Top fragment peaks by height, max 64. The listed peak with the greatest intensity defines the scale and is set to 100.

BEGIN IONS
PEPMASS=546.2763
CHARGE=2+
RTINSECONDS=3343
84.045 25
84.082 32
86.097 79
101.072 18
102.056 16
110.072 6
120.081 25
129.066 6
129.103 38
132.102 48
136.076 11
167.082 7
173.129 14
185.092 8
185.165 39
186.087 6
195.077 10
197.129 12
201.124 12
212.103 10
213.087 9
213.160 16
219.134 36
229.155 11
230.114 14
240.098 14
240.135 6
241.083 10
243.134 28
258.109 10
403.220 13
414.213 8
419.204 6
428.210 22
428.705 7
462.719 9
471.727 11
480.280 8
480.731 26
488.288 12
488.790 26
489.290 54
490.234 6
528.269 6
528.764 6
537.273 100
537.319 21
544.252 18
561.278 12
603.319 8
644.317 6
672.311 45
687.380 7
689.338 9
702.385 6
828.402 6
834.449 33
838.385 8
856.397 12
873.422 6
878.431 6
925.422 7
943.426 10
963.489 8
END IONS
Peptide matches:
#1 QEFRQPSSL - confident, 99%
PTMs: none
Chemical formula: C47H74N14O16
Calculated mass: 1090.5407 Da
Intensity explained: 59%
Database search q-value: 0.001
Species: Homo sapiens
Peak labels: 132.102 [y(1)] | 219.134 [y(2)] | 403.220 [y(4)] | 687.380 [y(6)] | 834.449 [y(7)] | 963.489 [y(8)] | 258.109 [b(2)] | 561.278 [b(4)] | 689.338 [b(5)] | 873.422 [b(7)] | 480.731 [b(8)^2] | 201.124 [y(2)-H2O] | 240.098 [b(2)-H2O] | 241.083 [b(2)-NH3] | 544.252 [b(4)-NH3] | 672.311 [b(5)-NH3] | 856.397 [b(7)-NH3] | 428.210 [b(7)-H2O^2] | 428.705 [b(7)-NH3^2] | 943.426 [b(8)-NH3] | 471.727 [b(8)-H2O^2] | 101.072 [a(1)] | 230.114 [a(2)] | 537.273 [precursor-H2O^2] | 167.082 [internal PS-H2O] | 185.092 [internal PS] | 84.045 [imm. E-H2O] | 86.097 [imm. L/I] | 102.056 [imm. E] | 120.081 [imm. F]

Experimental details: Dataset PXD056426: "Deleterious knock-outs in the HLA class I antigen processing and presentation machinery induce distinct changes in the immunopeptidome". The origin of the sample is Homo sapiens. Sample conditions: strain: HAP1; material: cultured cells; extract: HLA class I immunopeptides (W6/32 immunoprecipitation). There was no protease digestion in this experiment. Instrument used: Q Exactive HF. Fragmentation used: HCD.